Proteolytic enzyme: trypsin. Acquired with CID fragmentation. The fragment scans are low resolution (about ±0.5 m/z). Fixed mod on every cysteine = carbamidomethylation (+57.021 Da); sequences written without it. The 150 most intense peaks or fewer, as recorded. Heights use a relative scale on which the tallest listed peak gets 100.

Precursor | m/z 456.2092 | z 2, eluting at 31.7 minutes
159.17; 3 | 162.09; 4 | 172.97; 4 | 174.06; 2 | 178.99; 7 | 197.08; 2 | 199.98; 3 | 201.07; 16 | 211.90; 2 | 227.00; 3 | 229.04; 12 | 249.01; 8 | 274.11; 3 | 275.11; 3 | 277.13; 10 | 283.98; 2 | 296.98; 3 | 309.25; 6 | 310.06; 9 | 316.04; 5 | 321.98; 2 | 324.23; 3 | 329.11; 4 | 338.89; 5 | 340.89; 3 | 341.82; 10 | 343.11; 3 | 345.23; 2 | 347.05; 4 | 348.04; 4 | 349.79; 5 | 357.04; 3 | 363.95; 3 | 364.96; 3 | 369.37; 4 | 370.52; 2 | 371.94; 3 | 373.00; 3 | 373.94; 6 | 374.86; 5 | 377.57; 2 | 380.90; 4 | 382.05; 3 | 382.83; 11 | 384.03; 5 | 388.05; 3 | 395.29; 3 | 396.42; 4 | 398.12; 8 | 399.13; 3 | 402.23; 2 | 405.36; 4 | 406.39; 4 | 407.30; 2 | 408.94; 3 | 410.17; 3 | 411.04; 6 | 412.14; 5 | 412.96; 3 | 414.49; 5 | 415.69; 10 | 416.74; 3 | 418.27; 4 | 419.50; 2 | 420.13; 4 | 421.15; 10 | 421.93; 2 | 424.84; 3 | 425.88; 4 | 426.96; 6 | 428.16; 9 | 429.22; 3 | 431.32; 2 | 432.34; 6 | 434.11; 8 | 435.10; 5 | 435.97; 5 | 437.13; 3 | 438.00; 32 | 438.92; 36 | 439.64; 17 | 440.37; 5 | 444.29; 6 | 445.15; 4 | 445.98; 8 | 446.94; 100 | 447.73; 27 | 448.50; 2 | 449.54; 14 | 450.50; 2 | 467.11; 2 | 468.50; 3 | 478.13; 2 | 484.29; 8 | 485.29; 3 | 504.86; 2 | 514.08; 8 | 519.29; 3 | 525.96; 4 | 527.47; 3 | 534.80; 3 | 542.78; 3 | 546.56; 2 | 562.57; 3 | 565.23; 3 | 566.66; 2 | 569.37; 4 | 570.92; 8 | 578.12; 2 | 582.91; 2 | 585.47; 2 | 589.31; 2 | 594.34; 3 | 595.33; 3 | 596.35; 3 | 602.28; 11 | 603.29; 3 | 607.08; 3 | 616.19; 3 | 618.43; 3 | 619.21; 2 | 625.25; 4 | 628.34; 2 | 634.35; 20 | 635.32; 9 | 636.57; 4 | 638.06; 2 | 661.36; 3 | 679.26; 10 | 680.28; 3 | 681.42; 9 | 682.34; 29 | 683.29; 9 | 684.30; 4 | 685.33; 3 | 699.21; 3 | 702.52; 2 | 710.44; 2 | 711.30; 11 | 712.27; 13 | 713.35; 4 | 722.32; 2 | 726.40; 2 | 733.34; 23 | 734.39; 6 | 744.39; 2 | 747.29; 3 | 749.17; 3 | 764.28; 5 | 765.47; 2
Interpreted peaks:
446.94 prec-H2O++
438.92 y(3)-H2O
733.34 b(7)
712.27 y(6)
602.28 b(6)
310.06 y(2)
178.99 y(1)
734.39 b(7) iso1
713.35 y(6) iso1
603.29 b(6) iso1
Match: KAPTGFMC (confidence 90%)
Modifications: only the fixed ones
Matched intensity: 23%
Bonds covered: 3 of 7
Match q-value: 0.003
Neutral mass: 910.404 Da
Order not fixed by the main ion series: K1-A2, P3-F6